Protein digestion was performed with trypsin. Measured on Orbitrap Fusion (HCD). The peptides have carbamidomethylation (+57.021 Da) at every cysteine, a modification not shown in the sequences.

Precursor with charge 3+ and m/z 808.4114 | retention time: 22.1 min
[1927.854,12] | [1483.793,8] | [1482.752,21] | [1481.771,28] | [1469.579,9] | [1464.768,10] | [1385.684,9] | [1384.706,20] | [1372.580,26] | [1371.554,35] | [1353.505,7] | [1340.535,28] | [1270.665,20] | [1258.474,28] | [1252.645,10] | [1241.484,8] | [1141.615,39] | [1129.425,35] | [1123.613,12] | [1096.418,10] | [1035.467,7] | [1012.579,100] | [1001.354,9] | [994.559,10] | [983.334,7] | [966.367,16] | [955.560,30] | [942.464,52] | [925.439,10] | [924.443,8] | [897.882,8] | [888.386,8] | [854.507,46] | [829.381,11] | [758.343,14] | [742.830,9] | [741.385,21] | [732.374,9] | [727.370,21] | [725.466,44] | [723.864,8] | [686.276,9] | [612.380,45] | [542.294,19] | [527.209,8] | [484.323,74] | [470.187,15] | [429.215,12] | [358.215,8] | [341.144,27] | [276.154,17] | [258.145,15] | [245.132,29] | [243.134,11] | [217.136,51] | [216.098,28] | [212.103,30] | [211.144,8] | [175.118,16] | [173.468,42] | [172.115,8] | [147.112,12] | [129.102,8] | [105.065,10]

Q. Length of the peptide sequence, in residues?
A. The peptide is 21 residues long.

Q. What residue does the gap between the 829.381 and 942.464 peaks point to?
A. The residue matching the gap of 113.083 is leucine or isoleucine (L/I), residue mass 113.084.

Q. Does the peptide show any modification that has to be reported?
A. Yes: a diglycine remnant of ubiquitin on K5.

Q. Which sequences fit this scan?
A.
- SQGQK[GG]DALPNEEGTELQPIVR (confident)

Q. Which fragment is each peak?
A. y9 at 1012.579 | y4 at 484.323 | b8 at 942.464 | y7 at 854.507 | y5 at 612.380 | y6 at 725.466 | y10 at 1141.615 | internal PN at 212.103 | y8 at 955.560 | y13 at 1481.771 | b2 at 216.098 | internal PNE at 341.144 | y13^2 at 741.385 | y12 at 1384.706 | y11 at 1270.665 | internal K[GG]DAL at 542.294 | y1 at 175.118 | internal PNEE at 470.187 | b6 at 758.343 | y10-H2O at 1123.613 | internal EL at 243.134 | b7 at 829.381 | y9-H2O at 994.559 | b8-NH3 at 925.439 | y11-H2O at 1252.645 | y13-H2O^2 at 732.374 | b8-H2O at 924.443 | internal LP at 211.144 | internal PNEEG at 527.209